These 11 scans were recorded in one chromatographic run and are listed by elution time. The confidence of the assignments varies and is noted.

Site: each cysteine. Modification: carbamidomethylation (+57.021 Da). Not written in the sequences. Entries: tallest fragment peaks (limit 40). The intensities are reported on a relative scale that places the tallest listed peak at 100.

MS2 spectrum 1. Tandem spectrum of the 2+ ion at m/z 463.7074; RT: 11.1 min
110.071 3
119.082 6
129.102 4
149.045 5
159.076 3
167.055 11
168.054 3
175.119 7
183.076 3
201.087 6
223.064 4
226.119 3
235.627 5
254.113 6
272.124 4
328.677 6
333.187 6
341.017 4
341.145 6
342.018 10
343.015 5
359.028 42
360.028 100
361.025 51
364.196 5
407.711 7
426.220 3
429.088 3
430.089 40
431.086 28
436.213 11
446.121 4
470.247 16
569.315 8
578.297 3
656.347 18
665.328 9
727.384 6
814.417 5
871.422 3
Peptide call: TCSLACSK
Probability correct: 90%
Other possibilities: none in contention
Ions assigned: 129.102 y1-H2O+, 578.297 y5+, 665.328 y6+

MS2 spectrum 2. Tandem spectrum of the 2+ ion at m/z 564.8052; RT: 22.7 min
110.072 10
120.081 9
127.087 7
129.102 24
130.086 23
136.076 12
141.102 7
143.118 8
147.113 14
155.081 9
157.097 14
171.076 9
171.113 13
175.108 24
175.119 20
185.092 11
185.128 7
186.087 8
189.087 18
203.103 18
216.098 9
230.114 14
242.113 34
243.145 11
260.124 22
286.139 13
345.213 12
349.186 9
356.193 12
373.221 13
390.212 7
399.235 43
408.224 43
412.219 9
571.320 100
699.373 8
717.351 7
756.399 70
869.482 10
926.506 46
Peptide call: TTGLGQPTPTR
Probability correct: 99%
Other possibilities: none in contention
Ions assigned: 143.118 int(GL-CO), 171.113 int(GL), 175.108 a2+, 175.119 y1+, 185.092 b2-H2O+, 186.087 int(GQ), 203.103 b2+, 242.113 b3-H2O+, 260.124 b3+, 356.193 y3-NH3+, 373.221 y3+, 412.219 b5-H2O+, 571.320 y5+, 699.373 y6+, 869.482 y8+, 926.506 y9+

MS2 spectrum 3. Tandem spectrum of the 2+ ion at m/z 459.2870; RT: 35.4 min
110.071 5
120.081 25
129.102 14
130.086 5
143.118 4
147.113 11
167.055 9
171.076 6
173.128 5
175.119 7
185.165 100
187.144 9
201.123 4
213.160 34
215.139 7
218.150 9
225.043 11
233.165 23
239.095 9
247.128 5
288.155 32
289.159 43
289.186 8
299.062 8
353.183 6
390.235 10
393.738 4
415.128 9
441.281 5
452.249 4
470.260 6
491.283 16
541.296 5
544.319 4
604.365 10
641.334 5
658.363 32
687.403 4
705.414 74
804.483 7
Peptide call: LVTLTTAAK
Probability correct: 99%
Other possibilities: none in contention
Ions assigned: 129.102 y1-H2O+, 130.086 y1-NH3+, 147.113 y1+, 185.165 a2+, 187.144 int(TL-CO), 201.123 y2-NH3+, 213.160 b2+, 215.139 int(TL), 218.150 y2+, 289.186 y3+, 390.235 y4+, 393.738 y8-H2O++, 491.283 y5+, 604.365 y6+, 687.403 y7-H2O+, 705.414 y7+, 804.483 y8+

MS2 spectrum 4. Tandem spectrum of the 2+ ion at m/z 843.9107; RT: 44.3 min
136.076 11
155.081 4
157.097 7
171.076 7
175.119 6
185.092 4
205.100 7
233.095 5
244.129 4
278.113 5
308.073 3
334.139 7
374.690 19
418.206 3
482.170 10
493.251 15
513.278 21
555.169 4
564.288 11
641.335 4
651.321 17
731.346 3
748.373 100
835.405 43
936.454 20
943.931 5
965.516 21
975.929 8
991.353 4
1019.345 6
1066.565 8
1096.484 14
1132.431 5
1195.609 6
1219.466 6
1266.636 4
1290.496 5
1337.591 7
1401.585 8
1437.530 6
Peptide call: TMSTAETPNLQPGPSR
Probability correct: 99%
Other possibilities: none in contention
Ions assigned: 175.119 y1+, 205.100 a2+, 233.095 b2+, 513.278 y5+, 641.335 y6+, 965.516 y9+, 1066.565 y10+, 1195.609 y11+, 1266.636 y12+

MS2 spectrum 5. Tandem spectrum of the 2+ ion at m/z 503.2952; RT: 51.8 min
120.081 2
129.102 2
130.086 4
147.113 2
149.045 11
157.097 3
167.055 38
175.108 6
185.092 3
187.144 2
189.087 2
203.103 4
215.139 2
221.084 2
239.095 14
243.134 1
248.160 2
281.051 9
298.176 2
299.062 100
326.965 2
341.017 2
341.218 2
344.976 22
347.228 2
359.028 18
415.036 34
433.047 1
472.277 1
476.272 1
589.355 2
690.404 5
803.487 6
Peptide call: TTLTLEVTK
Probability correct: 90%
Other possibilities: none in contention
Ions assigned: 129.102 y1-H2O+, 130.086 y1-NH3+, 147.113 y1+, 175.108 a2+, 185.092 b2-H2O+, 203.103 b2+, 248.160 y2+, 298.176 b3-H2O+, 347.228 y3+, 476.272 y4+, 589.355 y5+, 690.404 y6+, 803.487 y7+

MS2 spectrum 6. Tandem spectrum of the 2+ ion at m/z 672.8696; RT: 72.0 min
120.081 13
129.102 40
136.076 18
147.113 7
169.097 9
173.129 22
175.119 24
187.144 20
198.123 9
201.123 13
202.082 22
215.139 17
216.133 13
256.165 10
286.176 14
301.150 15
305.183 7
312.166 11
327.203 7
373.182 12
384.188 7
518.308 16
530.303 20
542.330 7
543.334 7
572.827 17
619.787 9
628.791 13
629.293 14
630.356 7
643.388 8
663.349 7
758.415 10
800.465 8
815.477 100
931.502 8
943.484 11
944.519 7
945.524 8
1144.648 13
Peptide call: SNVLMAVGIQGAGK
Probability correct: 90%
Other possibilities: none in contention
Ions assigned: 129.102 y1-H2O+, 147.113 y1+, 202.082 b2+, 301.150 b3+, 630.356 y7+, 800.465 y9+, 931.502 y10+

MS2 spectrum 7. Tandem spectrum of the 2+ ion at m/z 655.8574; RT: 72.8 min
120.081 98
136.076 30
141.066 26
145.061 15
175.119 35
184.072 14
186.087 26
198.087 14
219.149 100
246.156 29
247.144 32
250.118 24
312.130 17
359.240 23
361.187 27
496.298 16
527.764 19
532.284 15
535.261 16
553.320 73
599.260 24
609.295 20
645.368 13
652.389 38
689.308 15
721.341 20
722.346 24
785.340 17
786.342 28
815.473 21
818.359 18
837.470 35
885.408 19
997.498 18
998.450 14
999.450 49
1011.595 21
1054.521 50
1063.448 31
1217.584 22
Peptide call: SPDPVAVLGSVNR
Probability correct: 90%
Other possibilities: none in contention
Ions assigned: 175.119 y1+, 532.284 y5+, 645.368 y6+, 815.473 y8+, 1011.595 y10+
Likely co-fragmented peptide: GGAGSGGGSCYGCGQVGHLAR (3+, m/z 655.62): 186.087 b3+, 246.156 y2+, 359.240 y3+, 496.298 y4+, 553.320 y5+, 652.389 y6+, 837.470 y8+, 997.498 y9+, 1054.521 y10+, 1217.584 y11+

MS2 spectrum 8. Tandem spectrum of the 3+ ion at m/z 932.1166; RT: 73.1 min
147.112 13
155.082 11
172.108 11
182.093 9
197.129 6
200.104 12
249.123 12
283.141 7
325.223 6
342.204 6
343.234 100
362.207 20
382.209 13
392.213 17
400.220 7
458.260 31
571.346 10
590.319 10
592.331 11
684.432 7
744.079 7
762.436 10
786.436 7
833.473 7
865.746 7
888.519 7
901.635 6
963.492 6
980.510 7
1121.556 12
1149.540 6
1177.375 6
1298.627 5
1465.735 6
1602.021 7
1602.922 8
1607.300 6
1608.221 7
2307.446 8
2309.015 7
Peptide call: QAPSITSTGDNAWNEK[GG]M[Oxidation]AGLSIGSTK
Probability correct: 90%
Other possibilities: none in contention
Ions assigned: 147.112 y1+, 172.108 a2+, 182.093 b2-H2O+, 200.104 b2+, 392.213 y4+, 592.331 y6+, 762.436 y8+, 833.473 y9+, 865.746 y24+++, 980.510 y10+, 1149.540 y21++, 1465.735 y13+

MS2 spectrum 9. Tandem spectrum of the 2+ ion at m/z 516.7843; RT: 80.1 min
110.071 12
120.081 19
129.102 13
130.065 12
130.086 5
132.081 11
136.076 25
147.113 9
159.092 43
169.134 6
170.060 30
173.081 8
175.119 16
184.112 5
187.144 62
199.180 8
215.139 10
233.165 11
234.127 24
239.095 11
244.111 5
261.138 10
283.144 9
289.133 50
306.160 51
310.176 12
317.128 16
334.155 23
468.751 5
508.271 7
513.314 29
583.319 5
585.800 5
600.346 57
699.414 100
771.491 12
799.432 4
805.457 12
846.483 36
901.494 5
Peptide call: WFVSPLQR
Probability correct: 99%
Other possibilities: none in contention
Ions assigned: 120.081 immonium F, 159.092 immonium W, 175.119 y1+, 306.160 a2+, 334.155 b2+, 508.271 precursor-NH3++, 513.314 y4+, 583.319 y5-NH3+, 600.346 y5+, 699.414 y6+, 846.483 y7+

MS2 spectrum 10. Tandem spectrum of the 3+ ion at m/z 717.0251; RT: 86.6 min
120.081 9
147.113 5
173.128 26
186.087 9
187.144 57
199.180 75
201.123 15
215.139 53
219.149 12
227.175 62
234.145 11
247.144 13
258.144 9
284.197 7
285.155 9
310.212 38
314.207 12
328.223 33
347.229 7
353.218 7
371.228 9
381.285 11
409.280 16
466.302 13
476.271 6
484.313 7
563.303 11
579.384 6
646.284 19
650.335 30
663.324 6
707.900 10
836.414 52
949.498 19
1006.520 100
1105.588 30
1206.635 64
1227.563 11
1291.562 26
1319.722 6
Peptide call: TLVFVANLPFSM[Oxidation]DDEGLHK
Probability correct: 60%
Other possibilities: anything else, probability 40%
Ions assigned: 120.081 immonium F, 147.113 y1+, 187.144 a2+, 215.139 b2+, 314.207 b3+, 646.284 y11++, 1227.563 y11-CH4SO+, 1291.562 y11+
Likely co-fragmented peptide: ILTVGLWSSELSK (2+, m/z 716.91): 227.175 b2+, 234.145 y2+, 328.223 b3+, 347.229 y3+, 476.271 y4+, 484.313 b5+, 563.303 y5+, 650.335 y6+, 836.414 y7+, 949.498 y8+, 1006.520 y9+, 1105.588 y10+, 1206.635 y11+, 1319.722 y12+

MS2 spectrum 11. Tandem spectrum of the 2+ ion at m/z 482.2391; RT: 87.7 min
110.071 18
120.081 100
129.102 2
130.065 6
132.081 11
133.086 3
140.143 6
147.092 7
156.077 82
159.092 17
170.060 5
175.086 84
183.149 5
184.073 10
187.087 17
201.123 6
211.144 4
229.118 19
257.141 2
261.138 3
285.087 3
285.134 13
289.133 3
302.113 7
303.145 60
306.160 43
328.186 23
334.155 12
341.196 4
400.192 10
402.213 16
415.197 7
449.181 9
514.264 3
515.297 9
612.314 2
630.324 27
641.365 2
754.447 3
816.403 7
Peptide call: FWDIVFH
Probability correct: 99%
Other possibilities: none in contention
Ions assigned: 110.071 immonium H, 120.081 immonium F, 156.077 y1+, 159.092 immonium W, 201.123 int(DI-CO), 229.118 int(DI), 285.134 y2-H2O+, 302.113 int(WD), 303.145 y2+, 306.160 a2+, 328.186 int(DIV), 334.155 b2+, 402.213 y3+, 415.197 int(WDI), 449.181 b3+, 514.264 int(WDIV), 515.297 y4+, 612.314 y5-H2O+, 630.324 y5+, 816.403 y6+

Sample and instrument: Species: Phaffia rhodozyma. Conditions of this sample: strain: CBS 6938; material: cells; time: 12 h culture; extract: K-ε-GG ubiquitin remnant peptide enrichment. Digest: trypsin. Instrument: Q Exactive HF-X, HCD.